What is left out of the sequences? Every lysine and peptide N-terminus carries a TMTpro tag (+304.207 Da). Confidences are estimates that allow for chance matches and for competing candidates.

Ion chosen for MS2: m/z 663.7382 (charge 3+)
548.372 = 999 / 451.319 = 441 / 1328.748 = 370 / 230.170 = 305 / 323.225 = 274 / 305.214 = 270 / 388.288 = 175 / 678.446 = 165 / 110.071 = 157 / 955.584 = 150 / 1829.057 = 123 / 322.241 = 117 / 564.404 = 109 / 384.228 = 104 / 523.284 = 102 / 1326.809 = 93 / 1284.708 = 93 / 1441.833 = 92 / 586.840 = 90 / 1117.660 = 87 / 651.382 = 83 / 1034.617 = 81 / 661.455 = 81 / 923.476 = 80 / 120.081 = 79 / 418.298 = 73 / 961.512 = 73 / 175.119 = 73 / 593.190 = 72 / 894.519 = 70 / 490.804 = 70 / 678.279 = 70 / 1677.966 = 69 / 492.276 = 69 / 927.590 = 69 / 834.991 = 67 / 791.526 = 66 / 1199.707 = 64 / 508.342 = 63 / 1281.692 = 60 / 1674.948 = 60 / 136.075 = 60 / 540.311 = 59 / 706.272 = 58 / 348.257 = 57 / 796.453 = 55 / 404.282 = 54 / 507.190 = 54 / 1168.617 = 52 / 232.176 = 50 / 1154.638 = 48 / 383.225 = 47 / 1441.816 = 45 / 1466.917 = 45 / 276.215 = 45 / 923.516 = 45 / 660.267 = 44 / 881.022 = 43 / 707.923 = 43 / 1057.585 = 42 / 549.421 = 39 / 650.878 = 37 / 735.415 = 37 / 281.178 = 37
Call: W(+31.99)KPFEIPK, probability 90%
Formula: C77[13C]21H152N14[15N]6O22 | Monoisotopic mass: 1988.1917 Da | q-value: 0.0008 | Taxon: Mus musculus | Order not shown by the fragments: P3-F4
Marked peaks: 548.372 = y2+, 451.319 = y1+, 1328.748 = b5+, 305.214 = tag ion, 955.584 = b2+, 523.284 = b1+, 1441.833 = b6+, 1034.617 = y6+, 661.455 = y3+, 120.081 = F immonium, 927.590 = a2+, 1199.707 = b4+, 1466.917 = y7+

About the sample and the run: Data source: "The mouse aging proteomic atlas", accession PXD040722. The sample was prepared from Mus musculus. Sample details: strain: C57BL/6J; genotype: wild type; mixed in run: ages 6, 15, 24 and 30 months. Protease: trypsin. Acquisition was done on Orbitrap Fusion Lumos.